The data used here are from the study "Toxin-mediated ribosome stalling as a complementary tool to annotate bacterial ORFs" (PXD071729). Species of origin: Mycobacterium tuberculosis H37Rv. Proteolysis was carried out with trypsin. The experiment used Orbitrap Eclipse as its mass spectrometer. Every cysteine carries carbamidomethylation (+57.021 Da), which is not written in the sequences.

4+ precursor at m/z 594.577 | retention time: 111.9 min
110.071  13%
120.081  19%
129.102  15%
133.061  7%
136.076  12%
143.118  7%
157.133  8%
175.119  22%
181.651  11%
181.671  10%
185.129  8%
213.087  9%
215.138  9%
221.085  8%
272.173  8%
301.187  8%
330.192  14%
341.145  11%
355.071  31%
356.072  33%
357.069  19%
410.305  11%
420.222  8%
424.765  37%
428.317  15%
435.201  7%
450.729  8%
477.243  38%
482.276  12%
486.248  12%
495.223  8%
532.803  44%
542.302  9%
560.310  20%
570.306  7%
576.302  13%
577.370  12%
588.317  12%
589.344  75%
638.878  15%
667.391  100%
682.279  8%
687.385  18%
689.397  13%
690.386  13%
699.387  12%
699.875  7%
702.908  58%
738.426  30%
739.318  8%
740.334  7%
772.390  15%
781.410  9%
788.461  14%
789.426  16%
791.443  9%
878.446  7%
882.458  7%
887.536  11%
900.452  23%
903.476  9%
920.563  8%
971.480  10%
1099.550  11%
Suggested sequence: FPTLTPDQAAGVITDAIVHRPR [high, 98%]
PTMs: none | Formula: C106H171N31O31 | Matched intensity: 53% | Bond coverage: 12 of 21 | Protein match: Uncharacterized oxidoreductase Rv1543 (Rv1543, P9WGS1) | Position in protein: 254-275 | Taxon: Mycobacterium tuberculosis
Peak annotations:
mz,ion
175.119,y1
272.173,y2
424.765,y7^2
482.276,y8^2
532.803,y9^2
589.344,y10^2
638.878,y11^2
667.391,y12^2
702.908,y13^2
738.426,y14^2
560.310,b5
772.390,b7
900.452,b8
971.480,b9
1099.550,b11
542.302,b5-H2O
157.133,internal-AI-CO
185.129,internal-AI
213.087,internal-PD
215.138,internal-TL
341.145,internal-PDQ
110.071,H immonium
120.081,F immonium